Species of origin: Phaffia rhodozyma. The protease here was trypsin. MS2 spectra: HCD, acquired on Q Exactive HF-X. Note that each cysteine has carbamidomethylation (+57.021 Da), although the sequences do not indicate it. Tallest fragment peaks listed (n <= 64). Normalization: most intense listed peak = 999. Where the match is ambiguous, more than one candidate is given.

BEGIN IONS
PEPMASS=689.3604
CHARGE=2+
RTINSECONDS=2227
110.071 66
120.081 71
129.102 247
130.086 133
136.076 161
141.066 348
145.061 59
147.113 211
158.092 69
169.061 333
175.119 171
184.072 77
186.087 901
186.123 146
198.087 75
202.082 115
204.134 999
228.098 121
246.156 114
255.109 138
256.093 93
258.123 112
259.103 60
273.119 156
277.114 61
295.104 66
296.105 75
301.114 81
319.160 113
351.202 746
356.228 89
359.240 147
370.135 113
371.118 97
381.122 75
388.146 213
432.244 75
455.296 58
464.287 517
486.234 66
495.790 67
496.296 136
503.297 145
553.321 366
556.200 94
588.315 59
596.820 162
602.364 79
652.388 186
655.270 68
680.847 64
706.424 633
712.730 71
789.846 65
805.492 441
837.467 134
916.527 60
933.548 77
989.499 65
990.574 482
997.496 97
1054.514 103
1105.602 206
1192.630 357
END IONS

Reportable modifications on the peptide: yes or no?
Yes, as follows: a diglycine remnant of ubiquitin on K8.

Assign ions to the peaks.
y1 at 147.11 | y2 at 204.13 | y3 at 351.20 | y4 at 464.29 | y5 at 706.42 | y6 at 805.49 | y7 at 933.55 | y8 at 990.57 | y8^2 at 495.79 | y9 at 1105.60 | y10 at 1192.63 | y10^2 at 596.82 | b2 at 186.09 | b3 at 273.12 | b4 at 388.15 | y1-H2O at 129.10 | y1-NH3 at 130.09 | y2-H2O at 186.12 | y7-NH3 at 916.53 | b2-NH3 at 169.06 | b3-H2O at 255.11 | b3-NH3 at 256.09 | b4-H2O at 370.14 | b4-NH3 at 371.12 | b6-NH3 at 556.20 | b7-NH3 at 655.27 | a2 at 158.09 | parent-NH3^2 at 680.85 | internal NS-H2O at 184.07 | internal NS at 202.08 | internal DGQ at 301.11 | internal K(+114.04)L at 356.23 | internal VK(+114.04)L at 455.30 | internal K(+114.04)LF at 503.30 | internal VK(+114.04)LF at 602.36 | immonium F at 120.08

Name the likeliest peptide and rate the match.
ANSDGQVK(+114.04)LFGK, probability 0.99

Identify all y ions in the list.
y1, y2, y3, y4, y5, y6, y7, y8, y9 and y10.

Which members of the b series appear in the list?
b2, b3 and b4.

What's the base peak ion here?
At m/z 204.134: y2, corresponding to the last 2 residues (GK), charge 1+.

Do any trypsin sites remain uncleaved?
None present.